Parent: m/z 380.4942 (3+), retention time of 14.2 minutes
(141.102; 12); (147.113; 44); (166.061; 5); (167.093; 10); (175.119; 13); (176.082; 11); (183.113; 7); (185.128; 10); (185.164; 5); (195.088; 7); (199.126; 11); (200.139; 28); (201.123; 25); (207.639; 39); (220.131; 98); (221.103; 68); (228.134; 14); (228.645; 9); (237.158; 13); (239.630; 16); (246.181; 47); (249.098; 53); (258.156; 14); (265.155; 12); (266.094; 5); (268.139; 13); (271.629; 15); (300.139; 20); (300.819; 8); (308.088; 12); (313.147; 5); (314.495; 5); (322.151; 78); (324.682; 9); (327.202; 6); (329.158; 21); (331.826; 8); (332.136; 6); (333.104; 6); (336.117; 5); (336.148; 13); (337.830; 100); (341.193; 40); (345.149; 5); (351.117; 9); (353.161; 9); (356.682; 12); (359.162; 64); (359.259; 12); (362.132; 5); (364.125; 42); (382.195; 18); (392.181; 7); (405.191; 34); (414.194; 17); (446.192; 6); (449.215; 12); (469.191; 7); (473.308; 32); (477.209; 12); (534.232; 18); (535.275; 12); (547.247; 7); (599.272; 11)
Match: [-17.0265]-QHDLGHM[+15.9949]M[+15.9949]R
How sure: 0.99
Other contenders: n/a
Modified residues: cyclisation to pyroglutamate on the N-terminus, oxidation on M7 and oxidation on M8
Formula: C45H70N16O15S2
Mass error: -3.5 ppm
Intensity explained: 37%
Taxon: Mus musculus
Observed mass: 1138.461 Da
Order taken from the database: Q1-H2
Peak labels:
mz,ion
175.119,y1
221.103,a2
249.098,b2
258.156,y2-CH4SO
300.139,y5-CH4SO++
322.151,y2
332.136,y5++
336.148,b6++
359.162,parent-CH4SO+++
364.125,b3
405.191,y3-CH4SO
414.194,y7-CH4SO++
446.192,y7++
449.215,a4
469.191,y3
477.209,b4
534.232,b5
599.272,y5-CH4SO

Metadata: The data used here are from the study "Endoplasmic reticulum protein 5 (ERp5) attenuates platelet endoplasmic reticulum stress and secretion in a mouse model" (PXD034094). The sample was sourced from Mus musculus. Recorded for this sample: genotype: wild type; material: platelet releasate; treatment: thrombin 0.5 U/ml; time: 5 min; sex: male. The peptides come from proteins digested with trypsin. For these measurements the instrument was Q Exactive HF and fragmentation was done by HCD.